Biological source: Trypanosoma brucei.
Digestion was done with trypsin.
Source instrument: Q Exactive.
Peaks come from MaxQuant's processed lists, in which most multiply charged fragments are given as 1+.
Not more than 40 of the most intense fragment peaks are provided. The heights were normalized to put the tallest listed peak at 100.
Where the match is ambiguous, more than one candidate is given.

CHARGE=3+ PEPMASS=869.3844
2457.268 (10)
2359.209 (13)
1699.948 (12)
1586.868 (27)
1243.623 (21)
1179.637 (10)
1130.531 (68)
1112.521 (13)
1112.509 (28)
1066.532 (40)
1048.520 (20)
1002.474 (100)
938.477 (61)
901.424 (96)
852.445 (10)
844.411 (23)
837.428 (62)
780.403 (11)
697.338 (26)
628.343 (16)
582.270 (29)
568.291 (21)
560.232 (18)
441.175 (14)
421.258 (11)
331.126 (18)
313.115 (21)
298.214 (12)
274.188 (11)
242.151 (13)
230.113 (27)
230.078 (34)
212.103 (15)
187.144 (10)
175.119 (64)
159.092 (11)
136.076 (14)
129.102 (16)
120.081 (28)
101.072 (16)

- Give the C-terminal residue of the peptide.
  Arginine, written R.

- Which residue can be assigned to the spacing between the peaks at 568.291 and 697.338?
  The gap comes to 129.047. The residue that fits is glutamate (E), residue mass 129.043.

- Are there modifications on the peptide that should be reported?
  Yes; oxidation on M21.

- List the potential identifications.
  DNTQTSSNGGNDATLQTGFEM(ox)FVR
Confidence: 0.99

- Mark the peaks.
  101.072 [imm(Q)] | 120.081 [imm(F)] | 175.119 [y1] | 212.103 [internal TQ-H2O] | 230.078 [b2] | 230.113 [internal TQ] | 242.151 [internal LQ] | 274.188 [y2] | 313.115 [b3-H2O] | 331.126 [b3] | 421.258 [y3] | 441.175 [b4-H2O] | 560.232 [b5] | 568.291 [y4] | 697.338 [y5] | 780.403 [y6-CH4SO] | 837.428 [y7-CH4SO] | 844.411 [y6] | 901.424 [y7] | 938.477 [y8-CH4SO] | 1002.474 [y8] | 1066.532 [y9-CH4SO] | 1112.521 [y9-H2O] | 1130.531 [y9] | 1243.623 [y10]

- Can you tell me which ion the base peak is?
  You are looking at y8 at m/z 1002.474, which corresponds to the last 8 residues (TGFEMFVR), charge 1+.